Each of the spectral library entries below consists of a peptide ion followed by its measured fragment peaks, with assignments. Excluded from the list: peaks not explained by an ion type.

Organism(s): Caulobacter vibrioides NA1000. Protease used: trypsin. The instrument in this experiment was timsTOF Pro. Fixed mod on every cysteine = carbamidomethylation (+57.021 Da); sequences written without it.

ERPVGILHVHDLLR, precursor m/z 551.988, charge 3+
269.120 Th / 2 (b2-NH3); 286.148 Th / 2 (b2); 401.284 Th / 7 (y3);
501.290 Th / 3 (b9²⁺); 501.797 Th / 5 (y8²⁺); 508.976 Th / 5 (y13³⁺);
516.313 Th / 8 (y4); 539.291 Th / 3 (b5); 578.335 Th / 3 (y10-NH3²⁺);
627.332 Th / 4 (b11²⁺); 652.372 Th / 7 (b6); 653.372 Th / 38 (y5);
737.464 Th / 6 (a7); 752.441 Th / 12 (y6); 765.461 Th / 22 (b7);
889.497 Th / 15 (y7); 902.513 Th / 22 (b8); 1368.805 Th / 7 (y12);
1653.950 Th / 100 (p)
Probability: 99%